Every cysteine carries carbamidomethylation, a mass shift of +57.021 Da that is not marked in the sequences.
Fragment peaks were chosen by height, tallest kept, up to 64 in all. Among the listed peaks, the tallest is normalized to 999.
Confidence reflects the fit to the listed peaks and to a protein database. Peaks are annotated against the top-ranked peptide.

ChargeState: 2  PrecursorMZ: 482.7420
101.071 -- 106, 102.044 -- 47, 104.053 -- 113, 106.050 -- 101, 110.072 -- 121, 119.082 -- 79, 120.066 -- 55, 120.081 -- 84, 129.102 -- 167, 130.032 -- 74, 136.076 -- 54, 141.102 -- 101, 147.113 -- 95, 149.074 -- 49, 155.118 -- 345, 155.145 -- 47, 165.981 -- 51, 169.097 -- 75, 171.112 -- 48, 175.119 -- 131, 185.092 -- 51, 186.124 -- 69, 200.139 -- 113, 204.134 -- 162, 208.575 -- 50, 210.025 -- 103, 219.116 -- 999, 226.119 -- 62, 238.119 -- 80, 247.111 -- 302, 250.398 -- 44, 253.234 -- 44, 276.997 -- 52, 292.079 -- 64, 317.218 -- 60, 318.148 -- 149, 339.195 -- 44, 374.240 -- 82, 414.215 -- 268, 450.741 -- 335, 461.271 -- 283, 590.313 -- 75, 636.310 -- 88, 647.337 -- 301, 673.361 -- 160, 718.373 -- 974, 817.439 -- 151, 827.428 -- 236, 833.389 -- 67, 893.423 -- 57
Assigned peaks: 219.116 -> a2; 718.373 -> y8; 450.741 -> p-CH4SO(2+); 247.111 -> b2; 647.337 -> y7; 461.271 -> y5; 129.102 -> y1-H2O; 204.134 -> y2; 817.439 -> y9; 318.148 -> b3; 104.053 -> imm. M; 147.113 -> y1; 374.240 -> y4; 590.313 -> y6; 186.124 -> y2-H2O; 317.218 -> y3; 171.112 -> int. VA
Best match: M[Oxidation]VAGESGLGK (99%)
Molecular formula: C39H69N11O15S
Theoretical neutral mass: 963.4695 Da
Intensity explained: 58%
Cleavages seen: 9 of 9
Observed mass: 963.469 Da
Order not shown by the fragments: none

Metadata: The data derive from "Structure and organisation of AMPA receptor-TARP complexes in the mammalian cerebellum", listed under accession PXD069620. The analysed material came from Sus scrofa domesticus. Sample conditions: material: cerebellar synaptosome AMPA receptor complexes; treatment: GluA4 nanobody (Nb74) pull-down. Protease used: trypsin. Fragment spectra were generated by HCD and measured on Q Exactive Plus.